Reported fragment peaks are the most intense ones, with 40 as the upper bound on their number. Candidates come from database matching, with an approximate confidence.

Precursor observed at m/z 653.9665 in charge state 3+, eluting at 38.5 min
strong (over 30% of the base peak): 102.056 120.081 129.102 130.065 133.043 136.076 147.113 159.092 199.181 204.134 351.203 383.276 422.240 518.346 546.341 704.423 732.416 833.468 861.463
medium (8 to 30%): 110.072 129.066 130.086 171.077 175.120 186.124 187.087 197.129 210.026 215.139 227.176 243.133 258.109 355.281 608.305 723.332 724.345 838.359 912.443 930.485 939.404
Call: RLIYWEC(cam)TDDGEAFGK, 99%
Modified residues: carbamidomethylation on C7; Chemical formula: C87H126N22O28S; Calculated mass: 1958.8833 Da; Precursor mass error: -2.9 ppm; Share of listed intensity explained: 82%; Bond coverage: 12 of 15; Observed mass: 1958.878 Da; Stretches of unproven order: R1-I3, G11-E12
Fragment matches:
immonium E: 102.056
immonium F: 120.081
y1-H2O+: 129.102
y1-NH3+: 130.086
immonium C(cam): 133.043
immonium Y: 136.076
y1+: 147.113
immonium W: 159.092
y2-H2O+: 186.124
internal-LI-CO: 199.181
y2+: 204.134
internal-LI: 227.176
internal-GEA: 258.109
y3+: 351.203
a3+: 355.281
b3+: 383.276
y4+: 422.240
a4+: 518.346
b4+: 546.341
y6+: 608.305
a5+: 704.423
y7+: 723.332
b5+: 732.416
a6+: 833.468
y8+: 838.359
b6+: 861.463
y9+: 939.404

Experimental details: Biological source: Homo sapiens. Digestion enzyme: trypsin. Fragmentation method: HCD.